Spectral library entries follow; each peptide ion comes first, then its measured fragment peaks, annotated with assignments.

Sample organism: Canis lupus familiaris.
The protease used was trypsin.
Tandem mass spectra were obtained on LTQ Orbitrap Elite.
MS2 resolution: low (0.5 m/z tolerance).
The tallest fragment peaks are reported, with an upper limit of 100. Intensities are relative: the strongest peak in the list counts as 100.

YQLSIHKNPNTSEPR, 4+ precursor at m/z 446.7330
136.1	9	Imm-Y
147.0	5	?
180.1	4	?
181.0	7	?
270.8	6	?
272.2	41	y2
273.1	5	?
275.1	4	?
292.1	16	b2
309.2	4	?
326.3	7	?
342.1	3	?
342.9	3	?
347.6	4	?
348.9	3	?
351.0	4	?
358.2	3	?
371.5	16	?
373.2	3	?
376.7	3	?
379.0	15	?
387.7	7	?
389.3	3	?
394.1	13	y10^3
395.4	3	?
397.1	7	?
398.2	4	?
399.5	4	?
401.4	9	?
402.4	4	?
405.3	3	?
406.9	4	?
411.7	6	?
414.4	35	?
415.3	7	?
418.2	4	?
421.5	4	?
424.7	4	?
425.5	7	?
428.6	4	?
430.8	5	?
431.6	10	y11^3
432.5	6	?
434.3	9	?
435.6	7	?
437.1	8	?
438.3	25	?
439.9	3	?
456.1	5	?
463.9	3	?
469.4	4	?
471.0	20	?
471.8	5	?
474.1	4	?
478.7	6	?
481.5	3	?
487.0	13	?
488.3	4	y4
489.2	4	?
490.2	3	?
492.2	14	b4
493.2	19	b8^2
495.8	5	?
498.4	100	y13^3
499.2	15	?
505.0	18	b13^3
506.6	8	?
510.2	5	?
512.9	4	?
514.1	4	?
521.8	6	?
522.9	3	?
529.0	4	?
529.6	4	?
535.5	69	?
541.3	12	b9^2 or y14^3
556.8	8	?
557.5	3	?
563.2	5	?
568.2	3	?
574.1	4	?
584.2	4	?
589.4	5	?
590.6	10	y10^2
594.1	4	?
602.3	4	?
603.0	6	?
605.6	8	?
606.4	7	?
611.5	24	?
612.6	3	?
633.2	5	?
647.0	4	?
652.4	3	?
653.8	3	?
658.1	4	?
666.9	5	?
683.7	4	?
690.4	3	?
780.4	4	?
Probability: 0.99

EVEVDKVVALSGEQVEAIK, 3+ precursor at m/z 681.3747
274.0	3	?
315.1	2	?
331.3	5	y3
332.4	2	?
411.1	3	?
414.3	3	?
439.2	2	?
440.8	7	?
460.2	10	y4
463.2	2	?
474.3	3	?
480.8	3	?
482.3	2	?
492.3	3	?
498.3	2	?
500.7	3	?
503.6	3	?
512.8	3	?
532.9	4	?
535.4	3	?
538.9	7	?
540.1	2	?
543.2	3	?
548.5	5	?
559.2	10	y5
560.5	2	?
572.6	6	?
576.4	2	?
585.4	5	?
586.6	5	?
595.8	2	?
596.4	5	?
600.1	2	?
603.0	5	?
605.6	4	?
612.2	3	?
617.2	2	?
623.1	6	?
632.6	3	?
639.1	8	?
643.7	2	?
650.4	4	?
663.3	5	?
664.2	5	?
669.6	32	b13-H2O^2
670.4	5	?
672.0	6	?
672.9	6	?
687.4	5	y6
741.6	3	?
742.5	3	?
764.1	3	?
769.6	2	?
778.5	4	?
780.7	4	?
781.4	2	?
782.3	3	?
785.1	2	?
790.7	4	?
792.1	15	b15^2
796.6	2	?
797.9	2	?
814.4	4	?
816.5	7	y7
817.4	3	y7 13C
818.0	3	?
834.4	2	?
851.8	3	?
856.7	16	b16^2
873.5	22	y8
874.6	11	y8 13C
880.4	6	?
883.2	4	?
884.6	5	?
891.9	17	b17^2
892.6	6	?
898.6	9	b8 or y17-H2O^2
908.1	4	?
916.1	3	?
926.0	2	?
934.9	3	?
935.6	5	?
940.1	13	?
948.7	100	b18^2
949.4	7	?
951.5	9	b9-H2O
952.6	4	b9-H2O 13C
953.3	3	?
959.5	3	?
960.6	7	y9
961.4	13	?
969.5	4	b9
970.4	2	b9 13C
1057.7	4	?
1064.7	7	?
1065.6	6	?
1074.6	3	?
1082.6	5	b10
1095.5	2	?
1169.8	3	b11
Probability: 0.99